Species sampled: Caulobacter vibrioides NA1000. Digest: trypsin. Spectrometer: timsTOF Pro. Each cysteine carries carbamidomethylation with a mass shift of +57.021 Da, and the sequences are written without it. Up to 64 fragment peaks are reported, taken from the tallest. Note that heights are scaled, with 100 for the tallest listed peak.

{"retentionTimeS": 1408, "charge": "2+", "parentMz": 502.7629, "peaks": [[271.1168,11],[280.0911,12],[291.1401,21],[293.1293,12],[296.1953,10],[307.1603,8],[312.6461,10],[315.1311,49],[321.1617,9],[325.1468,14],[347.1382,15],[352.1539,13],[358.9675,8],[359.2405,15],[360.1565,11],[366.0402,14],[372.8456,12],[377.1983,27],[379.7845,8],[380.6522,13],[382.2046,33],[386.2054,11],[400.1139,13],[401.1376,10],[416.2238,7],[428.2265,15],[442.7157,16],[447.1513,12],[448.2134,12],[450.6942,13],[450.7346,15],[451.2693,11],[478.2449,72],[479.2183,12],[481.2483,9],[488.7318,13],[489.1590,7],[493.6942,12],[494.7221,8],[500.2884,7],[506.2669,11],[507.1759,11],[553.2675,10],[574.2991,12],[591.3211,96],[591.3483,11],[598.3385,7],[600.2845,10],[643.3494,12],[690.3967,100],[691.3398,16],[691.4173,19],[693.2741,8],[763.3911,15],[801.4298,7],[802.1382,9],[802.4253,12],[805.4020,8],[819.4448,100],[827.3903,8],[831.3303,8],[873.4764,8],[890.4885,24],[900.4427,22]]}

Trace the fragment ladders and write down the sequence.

Precursor m/z 502.7629 at 2+ works out to 1003.511 Da neutral mass.

The y series goes from the C-terminus, and its starting value is water plus a proton (19.018):
y(n) 377.1983: +358.1805 = unidentified residues
y(n) 478.2449: +101.0466 = T
y(n) 591.3211: +113.0762 = L/I
y(n) 690.3967: +99.0756 = V
y(n) 819.4448: +129.0481 = E
y(n) 890.4885: +71.0437 = A
The whole peptide (MH+) lies 114.03 above the last y ion, matching N

Partial sequence: NAEVLT<gap 358.1805>. L is written for L/I.

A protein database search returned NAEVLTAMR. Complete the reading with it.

- AMR: calculated 358.179, observed 358.1805
Calculated mass 1003.512 Da; observed 1003.511 Da.

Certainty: high
Peak assignments: 315.13 -> b3, 377.20 -> y3, 478.24 -> y4, 574.30 -> y5-NH3, 591.32 -> y5, 690.40 -> y6, 801.43 -> y7-H2O, 802.43 -> y7-NH3, 819.44 -> y7, 890.49 -> y8